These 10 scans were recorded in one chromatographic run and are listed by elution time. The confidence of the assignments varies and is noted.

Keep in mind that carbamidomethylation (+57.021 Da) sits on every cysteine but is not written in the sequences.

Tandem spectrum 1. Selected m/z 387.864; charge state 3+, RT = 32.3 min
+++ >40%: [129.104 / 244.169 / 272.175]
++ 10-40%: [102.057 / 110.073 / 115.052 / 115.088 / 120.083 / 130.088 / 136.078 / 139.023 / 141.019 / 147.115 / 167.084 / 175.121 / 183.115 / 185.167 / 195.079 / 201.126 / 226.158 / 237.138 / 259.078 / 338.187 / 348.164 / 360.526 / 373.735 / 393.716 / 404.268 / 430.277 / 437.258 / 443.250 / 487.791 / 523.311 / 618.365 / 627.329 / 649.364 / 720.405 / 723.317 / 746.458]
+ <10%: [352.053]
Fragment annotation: {"y1": 147.115, "y2": 244.169, "y5": 649.364, "y6(2+)": 393.716, "y7(2+)": 443.250, "y1-H2O": 129.104, "y1-NH3": 130.088, "y2-H2O": 226.158, "b2-H2O": 259.078, "a1": 102.057, "a3": 348.164, "Imm-H": 110.073, "Imm-Y": 136.078}
Best candidate: EM(ox)VHEYLPK
Assignment confidence: 99%
Other possibilities: none found
Molecular formula: C52H80N12O16S; Monoisotopic mass: 1160.5536 Da; Stretches of unproven order: E1-M2, E5-L7

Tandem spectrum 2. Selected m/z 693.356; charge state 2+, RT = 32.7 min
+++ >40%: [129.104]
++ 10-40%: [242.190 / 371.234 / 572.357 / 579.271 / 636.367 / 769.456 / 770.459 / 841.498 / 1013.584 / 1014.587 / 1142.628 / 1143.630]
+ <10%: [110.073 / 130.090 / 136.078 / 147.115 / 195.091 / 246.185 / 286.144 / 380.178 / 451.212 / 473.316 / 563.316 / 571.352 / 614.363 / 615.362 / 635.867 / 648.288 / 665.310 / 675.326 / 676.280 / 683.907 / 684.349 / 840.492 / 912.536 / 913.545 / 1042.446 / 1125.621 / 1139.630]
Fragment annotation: {"y1": 147.115, "y4": 473.316, "y9": 1125.621, "y9(2+)": 563.316, "y7-H2O": 841.498, "p-H2O(2+)": 684.349, "Imm-H": 110.073}
Best candidate: EMHEVTWPTKK
Assignment confidence: 90%
Other possibilities: none found
Molecular formula: C62H96N16O18S; Monoisotopic mass: 1384.6809 Da; Stretches of unproven order: E1-M2, H3-W7, P8-K10

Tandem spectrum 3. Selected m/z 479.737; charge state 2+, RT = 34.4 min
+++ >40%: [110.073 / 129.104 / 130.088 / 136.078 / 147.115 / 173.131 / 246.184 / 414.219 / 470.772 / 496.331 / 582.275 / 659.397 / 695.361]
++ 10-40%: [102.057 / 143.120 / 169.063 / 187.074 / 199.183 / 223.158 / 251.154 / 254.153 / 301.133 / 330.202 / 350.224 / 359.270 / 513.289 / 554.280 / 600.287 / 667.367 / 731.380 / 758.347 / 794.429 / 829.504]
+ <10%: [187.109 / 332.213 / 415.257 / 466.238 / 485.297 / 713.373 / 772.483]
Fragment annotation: {"y1": 147.115, "y4": 466.238, "y6": 758.347, "y1-NH3": 130.088, "a2": 173.131, "Imm-Y": 136.078}
Best candidate: SIYEMTSK
Assignment confidence: 90%
Other possibilities: none found
Molecular formula: C41H67N9O15S; Monoisotopic mass: 957.4477 Da; Stretches of unproven order: S1-I2, Y3-E4, M5-S7

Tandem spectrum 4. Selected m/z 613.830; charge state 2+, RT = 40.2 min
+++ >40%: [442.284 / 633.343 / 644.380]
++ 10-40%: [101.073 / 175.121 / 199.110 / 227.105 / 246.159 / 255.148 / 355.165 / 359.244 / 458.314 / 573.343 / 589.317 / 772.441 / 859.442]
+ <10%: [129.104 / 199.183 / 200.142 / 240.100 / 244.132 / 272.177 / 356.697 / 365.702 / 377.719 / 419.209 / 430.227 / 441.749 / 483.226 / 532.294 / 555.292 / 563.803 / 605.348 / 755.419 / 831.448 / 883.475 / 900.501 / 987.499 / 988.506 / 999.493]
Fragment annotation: {"y1": 175.121}
Best candidate: KYFMSLPANR
Assignment confidence: 60%
Other possibilities: none found

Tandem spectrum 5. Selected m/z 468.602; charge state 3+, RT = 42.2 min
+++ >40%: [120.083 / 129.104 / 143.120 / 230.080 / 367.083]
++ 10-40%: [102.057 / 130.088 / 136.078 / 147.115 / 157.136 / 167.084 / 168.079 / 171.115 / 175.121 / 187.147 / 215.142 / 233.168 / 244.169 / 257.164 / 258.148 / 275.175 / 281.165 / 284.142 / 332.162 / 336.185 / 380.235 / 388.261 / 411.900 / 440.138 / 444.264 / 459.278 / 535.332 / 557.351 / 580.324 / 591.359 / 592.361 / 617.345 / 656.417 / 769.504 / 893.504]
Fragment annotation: {"y1": 147.115, "y2": 275.175, "y3": 388.261, "y4": 535.332, "y7": 893.504, "y10(2+)": 617.345, "y10(3+)": 411.900, "b2": 171.115, "y1-H2O": 129.104, "y1-NH3": 130.088, "y2-H2O": 257.164, "y2-NH3": 258.148, "a2": 143.120, "Imm-F": 120.083}
Best candidate: AVPDKNMLFIQK
Assignment confidence: 99%
Other possibilities: none found
Molecular formula: C64H106N16O17S; Monoisotopic mass: 1402.7643 Da; Stretches of unproven order: A1-V2, P3-K5, N6-L8

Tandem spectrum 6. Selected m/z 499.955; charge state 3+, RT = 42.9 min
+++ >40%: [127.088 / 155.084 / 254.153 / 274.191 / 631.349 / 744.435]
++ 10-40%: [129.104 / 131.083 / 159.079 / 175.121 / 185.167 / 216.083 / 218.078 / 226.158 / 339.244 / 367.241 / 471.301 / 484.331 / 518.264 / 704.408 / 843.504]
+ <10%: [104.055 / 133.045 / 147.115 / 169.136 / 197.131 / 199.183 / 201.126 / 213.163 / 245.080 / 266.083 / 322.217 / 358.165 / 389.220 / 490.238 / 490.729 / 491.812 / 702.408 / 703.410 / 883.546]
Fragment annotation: {"y1": 147.115, "y2(2+)": 131.083, "y4": 471.301, "y8": 883.546, "y9(2+)": 491.812, "b2": 159.079, "y1-H2O": 129.104}
Best candidate: SAEDIVNAVKPLNK
Assignment confidence: 90%
Other possibilities: none found
Molecular formula: C65H112N18O22; Monoisotopic mass: 1496.8199 Da; Stretches of unproven order: S1-A2, E3-I5, N7-K10, P11-L12

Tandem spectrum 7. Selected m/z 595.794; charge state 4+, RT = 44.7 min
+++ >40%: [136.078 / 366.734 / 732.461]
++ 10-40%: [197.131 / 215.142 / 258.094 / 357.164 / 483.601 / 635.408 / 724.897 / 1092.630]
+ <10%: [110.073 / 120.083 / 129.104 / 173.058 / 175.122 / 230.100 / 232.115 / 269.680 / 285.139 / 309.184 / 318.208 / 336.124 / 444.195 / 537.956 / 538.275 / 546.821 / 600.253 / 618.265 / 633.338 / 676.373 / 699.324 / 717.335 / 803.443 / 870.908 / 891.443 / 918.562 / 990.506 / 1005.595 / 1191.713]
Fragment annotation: {"y1": 175.122, "y15(2+)": 870.908, "a2": 215.142, "Imm-H": 110.073, "Imm-F": 120.083}
Best candidate: EILFHPNATDGKFDEETFNR
Assignment confidence: 60%
Other possibilities: none found

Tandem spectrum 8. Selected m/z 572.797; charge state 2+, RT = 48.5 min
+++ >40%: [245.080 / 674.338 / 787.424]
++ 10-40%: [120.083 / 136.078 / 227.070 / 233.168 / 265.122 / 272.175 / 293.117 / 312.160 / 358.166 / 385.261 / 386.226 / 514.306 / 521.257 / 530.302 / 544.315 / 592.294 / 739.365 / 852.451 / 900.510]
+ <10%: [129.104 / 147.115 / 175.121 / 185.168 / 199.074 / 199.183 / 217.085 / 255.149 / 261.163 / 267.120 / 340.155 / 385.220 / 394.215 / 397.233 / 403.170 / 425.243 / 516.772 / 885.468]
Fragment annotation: {"y1": 175.121, "y2": 272.175, "y3": 385.261, "y4": 514.306, "y5": 674.338, "y6": 787.424, "y6(2+)": 394.215, "y7": 900.510, "b2": 245.080, "b3": 358.166, "y2-NH3": 255.149, "b2-H2O": 227.070, "b3-H2O": 340.155, "a2": 217.085, "int(ICE)": 403.170}
Best candidate: EDIICELPR
Assignment confidence: 99%
Other possibilities: none found
Molecular formula: C48H81N13O17S; Monoisotopic mass: 1143.5594 Da; Stretches of unproven order: E1-D2

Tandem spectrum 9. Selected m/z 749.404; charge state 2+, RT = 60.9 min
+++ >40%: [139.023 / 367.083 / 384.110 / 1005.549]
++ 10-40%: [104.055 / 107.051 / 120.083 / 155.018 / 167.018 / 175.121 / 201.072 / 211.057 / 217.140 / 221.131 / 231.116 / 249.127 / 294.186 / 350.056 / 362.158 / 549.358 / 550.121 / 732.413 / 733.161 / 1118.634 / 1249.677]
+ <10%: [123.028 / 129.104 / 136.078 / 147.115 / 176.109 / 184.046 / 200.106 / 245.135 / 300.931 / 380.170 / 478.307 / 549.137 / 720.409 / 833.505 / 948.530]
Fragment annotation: {"y1": 147.115, "y2": 294.186, "y4": 478.307, "y6": 720.409, "y7": 833.505, "y8": 948.530, "y9": 1005.549, "y10": 1118.634, "y11": 1249.677, "b2": 249.127, "b3": 380.170, "y1-H2O": 129.104, "b2-H2O": 231.116, "b3-H2O": 362.158, "a2": 221.131, "Imm-M": 104.055, "Imm-F": 120.083}
Best candidate: FTMLGDLNQAIFK
Assignment confidence: 99%
Other possibilities: none found
Molecular formula: C69H108N16O19S; Monoisotopic mass: 1496.7697 Da; Stretches of unproven order: F1-T2, N8-Q9, A10-I11

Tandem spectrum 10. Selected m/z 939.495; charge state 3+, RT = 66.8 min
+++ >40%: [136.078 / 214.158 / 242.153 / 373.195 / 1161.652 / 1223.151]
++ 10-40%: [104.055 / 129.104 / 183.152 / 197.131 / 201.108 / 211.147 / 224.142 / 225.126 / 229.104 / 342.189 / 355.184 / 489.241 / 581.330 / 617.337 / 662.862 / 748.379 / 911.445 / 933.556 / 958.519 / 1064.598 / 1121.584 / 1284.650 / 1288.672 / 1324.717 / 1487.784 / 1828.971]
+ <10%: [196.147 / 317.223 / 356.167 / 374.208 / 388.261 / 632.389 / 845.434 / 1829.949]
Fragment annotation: {"y3": 317.223, "y4": 388.261, "y6": 632.389, "y9": 933.556, "y10": 1064.598, "y11": 1161.652, "y11(2+)": 581.330, "y12": 1324.717, "y12(2+)": 662.862, "y13": 1487.784, "y16": 1828.971, "y21(2+)": 1223.151, "b2": 225.126, "y1-H2O": 129.104, "a2": 197.131, "int(PI-CO)": 183.152, "int(PM-CO)": 201.108, "int(PI)": 211.147, "int(PM)": 229.104, "int(LAG)": 242.153, "int(PMI)": 342.189, "int(MLAG)": 373.195, "int(PIYD)": 489.241, "int(PIYDK)": 617.337, "Imm-M": 104.055, "Imm-Y": 136.078}
Best candidate: (pyro)-QLM(ox)PIYDKPMIYYPMSTLMLAGIK
Assignment confidence: 60%
Other possibilities: (pyro)-QLMPIYDKPM(ox)IYYPMSTLMLAGIK (prob. 30%)
Localization is not certain.

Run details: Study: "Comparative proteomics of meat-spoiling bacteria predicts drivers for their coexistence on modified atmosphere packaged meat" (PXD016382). Sample details: material: bacterial cells; medium: meat simulation medium; time: exponential growth phase. The enzyme used for digestion was trypsin. Fragment spectra were generated by HCD and measured on Q Exactive HF-X.